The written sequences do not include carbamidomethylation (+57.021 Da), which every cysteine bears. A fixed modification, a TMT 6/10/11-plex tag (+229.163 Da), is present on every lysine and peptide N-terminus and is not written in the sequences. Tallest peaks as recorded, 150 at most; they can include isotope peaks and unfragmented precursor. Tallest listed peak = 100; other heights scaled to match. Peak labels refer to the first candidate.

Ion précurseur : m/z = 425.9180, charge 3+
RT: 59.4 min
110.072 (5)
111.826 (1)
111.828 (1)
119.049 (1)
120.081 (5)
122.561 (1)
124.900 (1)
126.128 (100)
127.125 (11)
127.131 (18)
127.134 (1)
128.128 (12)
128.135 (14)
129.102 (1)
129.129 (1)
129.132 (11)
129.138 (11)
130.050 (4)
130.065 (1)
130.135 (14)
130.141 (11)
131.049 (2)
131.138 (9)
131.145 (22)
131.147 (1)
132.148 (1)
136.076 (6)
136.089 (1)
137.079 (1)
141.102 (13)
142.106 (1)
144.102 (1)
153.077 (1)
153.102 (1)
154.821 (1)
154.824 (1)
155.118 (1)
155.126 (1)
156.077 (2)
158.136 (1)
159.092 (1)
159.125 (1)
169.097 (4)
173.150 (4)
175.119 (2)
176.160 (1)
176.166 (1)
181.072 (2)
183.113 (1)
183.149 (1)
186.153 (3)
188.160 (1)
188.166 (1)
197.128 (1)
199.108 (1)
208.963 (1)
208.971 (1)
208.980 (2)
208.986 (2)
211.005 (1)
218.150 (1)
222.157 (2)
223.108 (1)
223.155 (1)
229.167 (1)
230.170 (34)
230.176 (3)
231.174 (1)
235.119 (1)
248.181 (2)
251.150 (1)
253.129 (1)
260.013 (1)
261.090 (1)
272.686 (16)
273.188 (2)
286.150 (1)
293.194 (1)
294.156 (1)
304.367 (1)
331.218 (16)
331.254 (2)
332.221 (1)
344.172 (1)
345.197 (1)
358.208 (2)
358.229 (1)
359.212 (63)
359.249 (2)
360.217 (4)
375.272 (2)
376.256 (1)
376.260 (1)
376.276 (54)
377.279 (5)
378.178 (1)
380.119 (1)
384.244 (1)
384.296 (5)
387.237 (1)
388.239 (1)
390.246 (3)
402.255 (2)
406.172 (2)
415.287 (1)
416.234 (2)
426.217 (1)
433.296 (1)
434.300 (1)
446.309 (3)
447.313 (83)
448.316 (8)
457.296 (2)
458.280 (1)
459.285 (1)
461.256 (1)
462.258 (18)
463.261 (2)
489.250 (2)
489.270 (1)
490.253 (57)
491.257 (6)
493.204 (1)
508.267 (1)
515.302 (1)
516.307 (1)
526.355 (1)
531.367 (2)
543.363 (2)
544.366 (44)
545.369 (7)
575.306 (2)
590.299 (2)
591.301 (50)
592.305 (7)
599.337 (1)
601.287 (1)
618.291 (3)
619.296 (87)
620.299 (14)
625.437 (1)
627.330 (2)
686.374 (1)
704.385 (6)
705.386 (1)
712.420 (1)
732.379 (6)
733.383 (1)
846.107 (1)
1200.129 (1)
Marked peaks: 126.13 reporter; 127.13 reporter; 127.13 reporter; 127.13 reporter; 128.13 reporter; 128.14 reporter; 129.13 reporter; 129.13 reporter; 129.14 reporter; 130.14 reporter; 130.14 reporter; 131.14 reporter; 131.15 reporter; 131.15 reporter; 132.15 reporter iso1; 141.10 internal PA-CO; 142.11 internal PA-CO iso1; 169.10 internal PA; 230.17 intact tag; 231.17 intact tag iso1; 261.09 internal ME; 272.69 y3++; 273.19 y3++ iso1; 331.22 a1; 332.22 a1 iso1; 359.21 b1; 359.25 y1-NH3; 360.22 b1 iso1; 376.28 y1; 377.28 y1 iso1; 447.31 y2; 448.32 y2 iso1; 462.26 a2; 463.26 a2 iso1; 490.25 b2; 491.26 b2 iso1; 526.36 y3-H2O; 544.37 y3; 545.37 y3 iso1; 591.30 a3; 592.31 a3 iso1; 601.29 b3-H2O; 619.30 b3; 620.30 b3 iso1; 704.39 a4; 705.39 a4 iso1; 732.38 b4; 733.38 b4 iso1
Best candidate: EMELPAK
Assignment confidence: 0.99
Not ruled out: nothing close
Monoisotopic mass: 1274.7310 Da
Error: +0.9 ppm
Bonds covered: 6 of 6
Taxon: Homo sapiens
Neutral mass: 1274.732 Da

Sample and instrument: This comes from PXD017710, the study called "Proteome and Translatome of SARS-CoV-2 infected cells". The origin of the sample is Homo sapiens. Sample details: run type: fraction series; material: cells; fraction: 3. Proteolysis: trypsin. The instrument was Q Exactive HF, and the fragmentation method was HCD.